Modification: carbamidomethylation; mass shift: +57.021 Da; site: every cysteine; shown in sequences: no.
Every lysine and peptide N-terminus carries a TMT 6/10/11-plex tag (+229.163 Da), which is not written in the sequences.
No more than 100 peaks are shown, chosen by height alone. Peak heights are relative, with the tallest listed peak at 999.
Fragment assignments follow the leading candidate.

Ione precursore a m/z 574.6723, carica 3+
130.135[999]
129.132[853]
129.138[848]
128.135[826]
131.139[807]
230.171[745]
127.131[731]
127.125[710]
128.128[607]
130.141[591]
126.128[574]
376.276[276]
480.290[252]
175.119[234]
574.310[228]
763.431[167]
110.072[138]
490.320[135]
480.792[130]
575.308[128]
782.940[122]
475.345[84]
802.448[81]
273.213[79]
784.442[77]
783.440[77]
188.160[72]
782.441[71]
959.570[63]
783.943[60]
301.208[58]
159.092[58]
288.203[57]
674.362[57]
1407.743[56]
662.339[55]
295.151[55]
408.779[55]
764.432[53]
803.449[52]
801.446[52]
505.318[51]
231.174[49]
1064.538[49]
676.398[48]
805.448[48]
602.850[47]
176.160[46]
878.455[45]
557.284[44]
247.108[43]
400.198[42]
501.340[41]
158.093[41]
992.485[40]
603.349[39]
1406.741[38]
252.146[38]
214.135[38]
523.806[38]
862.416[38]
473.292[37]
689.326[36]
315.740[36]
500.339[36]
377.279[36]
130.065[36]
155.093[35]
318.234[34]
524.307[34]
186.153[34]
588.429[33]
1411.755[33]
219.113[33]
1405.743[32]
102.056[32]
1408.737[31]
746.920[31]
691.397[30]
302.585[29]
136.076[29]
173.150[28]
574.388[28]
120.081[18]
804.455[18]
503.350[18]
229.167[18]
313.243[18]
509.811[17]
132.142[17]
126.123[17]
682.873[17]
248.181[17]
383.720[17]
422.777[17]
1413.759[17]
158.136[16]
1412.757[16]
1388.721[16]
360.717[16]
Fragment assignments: tag reporter 126.123, tag reporter 126.128, tag reporter 127.125, tag reporter 127.131, tag reporter 128.128, tag reporter 128.135, tag reporter 129.132, tag reporter 129.138, tag reporter 130.135, tag reporter 130.141, tag reporter 131.139, tag reporter 13C 132.142, Imm-W 159.092, tag ion 230.171, tag ion 13C 231.174, a1 273.213, b1 301.208, y1 376.276, y1 13C 377.279, b3 2+ 422.777, y2-NH3 473.292, b4 2+ 480.290, b4 2+ 13C 480.792, y2 490.320, b5 2+ 523.806, b5 2+ 13C 524.307, y3 676.398, y4 763.431, y4 13C 764.432, y5 878.455, b4 959.570, y6 1064.538
Shortlist:
  AKWDSWNK, 0.99
Modified residues: only the fixed ones | Monoisotopic mass: 1720.9869 Da | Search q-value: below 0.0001 | Protein match: Acyl-CoA-binding protein (Dbi, P31786) | Organism: Mus musculus | Precursor neutral mass: 1720.995 Da | Residues the ladder does not order: none

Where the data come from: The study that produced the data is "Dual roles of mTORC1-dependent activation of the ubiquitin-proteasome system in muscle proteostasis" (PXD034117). The sample was prepared from Mus musculus. Conditions of this sample: material: skeletal muscle. Digestion was done with trypsin. Recorded on Q Exactive HF.